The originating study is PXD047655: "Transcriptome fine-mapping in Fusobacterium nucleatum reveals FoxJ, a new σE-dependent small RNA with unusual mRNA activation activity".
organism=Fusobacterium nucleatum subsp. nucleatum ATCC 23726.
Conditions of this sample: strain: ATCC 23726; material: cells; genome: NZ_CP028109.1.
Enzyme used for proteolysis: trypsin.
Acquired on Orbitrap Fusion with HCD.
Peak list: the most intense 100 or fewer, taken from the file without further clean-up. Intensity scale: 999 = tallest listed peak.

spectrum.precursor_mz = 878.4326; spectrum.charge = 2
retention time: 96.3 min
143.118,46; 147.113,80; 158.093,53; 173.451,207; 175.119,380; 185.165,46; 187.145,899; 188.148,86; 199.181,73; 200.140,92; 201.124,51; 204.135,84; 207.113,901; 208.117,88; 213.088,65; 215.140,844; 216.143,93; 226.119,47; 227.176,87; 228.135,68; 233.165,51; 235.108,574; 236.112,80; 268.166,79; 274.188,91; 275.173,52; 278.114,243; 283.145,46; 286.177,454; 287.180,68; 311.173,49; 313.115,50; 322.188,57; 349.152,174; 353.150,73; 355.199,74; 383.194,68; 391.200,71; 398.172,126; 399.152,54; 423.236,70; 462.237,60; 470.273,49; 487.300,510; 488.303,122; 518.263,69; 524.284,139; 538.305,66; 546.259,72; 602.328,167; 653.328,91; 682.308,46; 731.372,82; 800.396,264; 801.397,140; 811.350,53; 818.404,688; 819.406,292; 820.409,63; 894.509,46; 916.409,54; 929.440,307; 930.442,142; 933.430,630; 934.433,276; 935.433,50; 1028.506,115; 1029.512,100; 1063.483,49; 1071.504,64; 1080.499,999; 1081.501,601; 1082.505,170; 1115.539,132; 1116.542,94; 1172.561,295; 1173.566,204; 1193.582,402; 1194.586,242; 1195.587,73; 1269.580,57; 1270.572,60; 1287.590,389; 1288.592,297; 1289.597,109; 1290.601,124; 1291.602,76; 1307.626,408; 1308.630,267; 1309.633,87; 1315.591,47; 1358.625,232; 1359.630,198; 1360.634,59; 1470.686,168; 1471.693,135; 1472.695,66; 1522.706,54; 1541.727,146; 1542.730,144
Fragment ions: 175.119 = y1+, 274.188 = y2+, 487.300 = y4+, 602.328 = y5+, 731.372 = y6+, 818.404 = y7+, 933.430 = y8+, 1080.499 = y9+, 1193.582 = y10+, 1307.626 = y11+, 1470.686 = y12+, 1541.727 = y13+, 215.140 = b2+, 286.177 = b3+, 158.093 = y1-NH3+, 470.273 = y4-NH3+, 800.396 = y7-H2O+, 916.409 = y8-NH3+, 1290.601 = y11-NH3+, 268.166 = b3-H2O+, 546.259 = b5-NH3+, 187.145 = a2+, 200.140 = int NL-CO, 207.113 = int AY-CO, 228.135 = int NL, 235.108 = int AY, 278.114 = int YN, 349.152 = int AYN, 391.200 = int YNL, 462.237 = int LAYN, 188.148 = a2+ isotope, 208.117 = int AY-CO isotope, 216.143 = b2+ isotope, 236.112 = int AY isotope, 287.180 = b3+ isotope, 488.303 = y4+ isotope, 801.397 = y7-H2O+ isotope, 819.406 = y7+ isotope, 820.409 = y7+ 2nd isotope, 934.433 = y8+ isotope, 935.433 = y8+ 2nd isotope, 1081.501 = y9+ isotope, 1082.505 = y9+ 2nd isotope, 1194.586 = y10+ isotope, 1195.587 = y10+ 2nd isotope, 1291.602 = y11-NH3+ isotope, 1308.630 = y11+ isotope, 1309.633 = y11+ 2nd isotope, 1471.693 = y12+ isotope, 1472.695 = y12+ 2nd isotope, 1542.730 = y13+ isotope
Candidates, best first: {"TLAYNLFDSEDNVVR": "99%"}
PTMs: none
Elemental formula: C77H118N20O27
Monoisotopic mass: 1754.8475 Da
Precursor error: +1.8 ppm
Matched intensity: 72%
Backbone bonds with an ion: 12 of 14
Order not fixed by the main ion series: T1-L2, N12-V13